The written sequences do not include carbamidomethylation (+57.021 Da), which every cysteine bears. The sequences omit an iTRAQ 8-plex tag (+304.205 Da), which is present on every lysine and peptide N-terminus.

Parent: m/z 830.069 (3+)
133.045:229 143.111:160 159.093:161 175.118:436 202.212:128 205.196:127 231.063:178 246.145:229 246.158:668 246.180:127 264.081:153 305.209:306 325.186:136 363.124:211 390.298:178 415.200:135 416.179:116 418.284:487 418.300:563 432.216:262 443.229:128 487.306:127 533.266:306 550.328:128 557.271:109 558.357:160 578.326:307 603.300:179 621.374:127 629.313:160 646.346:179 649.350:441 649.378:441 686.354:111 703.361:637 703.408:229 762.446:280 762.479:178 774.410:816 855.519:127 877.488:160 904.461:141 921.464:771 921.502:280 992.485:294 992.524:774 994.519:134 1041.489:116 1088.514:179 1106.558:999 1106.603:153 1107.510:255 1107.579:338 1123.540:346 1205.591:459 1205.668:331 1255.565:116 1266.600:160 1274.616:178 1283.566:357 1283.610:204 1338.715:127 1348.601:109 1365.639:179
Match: ICALDDNVCMAFAGLTADAR - confident
Calculated monoisotopic mass: 2487.1863 Da | Matched intensity: 59% | Protein: Proteasome subunit alpha type (PSMA7, A0ABI7WH12) | Precursor neutral mass: 2487.185 Da | Residues the ladder does not order: A3-L4, A17-D18
Marked peaks:
175.118,y1
246.158,y2
305.209,intact tag
390.298,a1
415.200,y4-NH3
418.300,b1
432.216,y4
533.266,y5
550.328,a2
578.326,b2
621.374,a3
646.346,y6
686.354,y7-NH3
703.361,y7
762.446,b4
774.410,y8
877.488,b5
904.461,y9-NH3
921.464,y9
992.485,b6
992.524,y10
1088.514,b7-H2O
1106.558,b7
1123.540,y11
1205.591,b8
1283.566,y12
1348.601,b9-NH3
1365.639,b9

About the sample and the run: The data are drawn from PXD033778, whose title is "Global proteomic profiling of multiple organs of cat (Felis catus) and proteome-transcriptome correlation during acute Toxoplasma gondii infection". The sample was prepared from Felis catus. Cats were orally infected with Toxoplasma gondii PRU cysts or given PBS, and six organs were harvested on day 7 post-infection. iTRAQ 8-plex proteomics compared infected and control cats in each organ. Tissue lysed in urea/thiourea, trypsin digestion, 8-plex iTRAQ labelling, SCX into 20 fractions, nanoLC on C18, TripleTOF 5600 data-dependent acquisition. The enzyme used for digestion was trypsin. The mass spectrometer used for acquisition was TripleTOF 5600.